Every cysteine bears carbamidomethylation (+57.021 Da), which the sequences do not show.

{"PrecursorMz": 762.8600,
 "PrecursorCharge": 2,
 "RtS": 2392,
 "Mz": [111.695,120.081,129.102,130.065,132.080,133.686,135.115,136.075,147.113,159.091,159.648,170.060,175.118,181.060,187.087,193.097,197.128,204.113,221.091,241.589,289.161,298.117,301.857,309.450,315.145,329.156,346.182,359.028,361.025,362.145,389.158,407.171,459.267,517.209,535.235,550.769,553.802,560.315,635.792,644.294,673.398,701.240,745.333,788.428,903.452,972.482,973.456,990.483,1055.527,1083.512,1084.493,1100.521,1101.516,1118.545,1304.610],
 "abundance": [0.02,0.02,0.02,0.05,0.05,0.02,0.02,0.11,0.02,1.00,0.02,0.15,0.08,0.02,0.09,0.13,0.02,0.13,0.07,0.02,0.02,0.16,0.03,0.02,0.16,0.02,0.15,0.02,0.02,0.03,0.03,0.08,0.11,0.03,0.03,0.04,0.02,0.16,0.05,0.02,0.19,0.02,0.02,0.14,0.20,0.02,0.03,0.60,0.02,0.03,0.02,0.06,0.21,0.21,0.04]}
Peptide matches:
  GYWQSDDLTLGNR (prob. 99%)
Elemental formula: C66H97N19O23
Monoisotopic mass: 1523.7005 Da
Cleavages seen: 11 of 12
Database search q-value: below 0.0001
Order not shown by the fragments: G1-Y2
Fragment annotation: y1 at 175.118, y2 at 289.161, y3 at 346.182, y4 at 459.267, y5 at 560.315, y6 at 673.398, y7 at 788.428, y8 at 903.452, y9 at 990.483, y10 at 1118.545, y11 at 1304.610, b2 at 221.091, b3 at 407.171, b4 at 535.235, y3-NH3 at 329.156, y9-H2O at 972.482, y9-NH3 at 973.456, y10-H2O at 1100.521, y10-NH3 at 1101.516, y10-H2O^2+ at 550.769, y11-NH3^2+ at 644.294, b3-H2O at 389.158, b4-H2O at 517.209, a2 at 193.097, int. WQ at 315.145, Imm-Y at 136.075, Imm-W at 159.091

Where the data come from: The enzyme used for digestion was trypsin. Precursors were fragmented using HCD; instrument: Q Exactive.